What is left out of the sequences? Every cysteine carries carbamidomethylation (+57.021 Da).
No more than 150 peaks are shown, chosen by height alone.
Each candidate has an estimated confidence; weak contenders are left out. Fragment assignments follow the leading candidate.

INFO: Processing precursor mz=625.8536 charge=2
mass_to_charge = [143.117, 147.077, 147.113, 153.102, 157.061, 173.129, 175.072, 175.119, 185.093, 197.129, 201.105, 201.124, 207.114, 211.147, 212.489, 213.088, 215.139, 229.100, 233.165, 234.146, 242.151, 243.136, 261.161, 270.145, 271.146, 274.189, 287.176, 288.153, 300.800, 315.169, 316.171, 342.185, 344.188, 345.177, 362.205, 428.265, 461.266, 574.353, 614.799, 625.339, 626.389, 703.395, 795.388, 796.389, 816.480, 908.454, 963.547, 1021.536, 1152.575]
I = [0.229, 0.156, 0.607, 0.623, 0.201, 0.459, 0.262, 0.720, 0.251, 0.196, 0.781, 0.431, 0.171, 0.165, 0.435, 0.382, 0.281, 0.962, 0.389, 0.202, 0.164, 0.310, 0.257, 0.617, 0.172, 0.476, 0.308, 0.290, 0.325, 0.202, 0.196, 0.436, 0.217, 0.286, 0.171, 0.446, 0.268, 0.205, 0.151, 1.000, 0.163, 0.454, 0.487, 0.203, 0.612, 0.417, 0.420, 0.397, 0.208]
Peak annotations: 147.077 (a2+) | 147.113 (y1+) | 157.061 (b2-H2O+) | 175.072 (b2+) | 234.146 (y2+) | 270.145 (b3-H2O+) | 271.146 (b3-H2O+ 13C) | 288.153 (b3+) | 344.188 (y3-H2O+) | 345.177 (y3-NH3+) | 362.205 (y3+) | 461.266 (y4+) | 574.353 (y5+) | 703.395 (y6+) | 816.480 (y7+) | 963.547 (y8+)
Call: SSLFLELVQSK, secure
Molecular formula: C57H95N13O18; Monoisotopic mass: 1249.6918 Da; Precursor error: +0.7 ppm; Share of listed intensity explained: 29%; Bonds covered: 9 of 10; Species: Rattus norvegicus; Precursor neutral mass: 1249.693 Da; Stretches of unproven order: none

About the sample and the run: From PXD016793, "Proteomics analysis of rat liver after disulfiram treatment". Organism(s): Rattus norvegicus. Sample details: strain: Sprague-Dawley; material: liver; treatment: none (standard diet alone); dose: 0 mg/kg body weight; medium: standard diet; time: 12 weeks. The peptides result from digestion with trypsin. MS2 spectra: HCD, acquired on Q Exactive.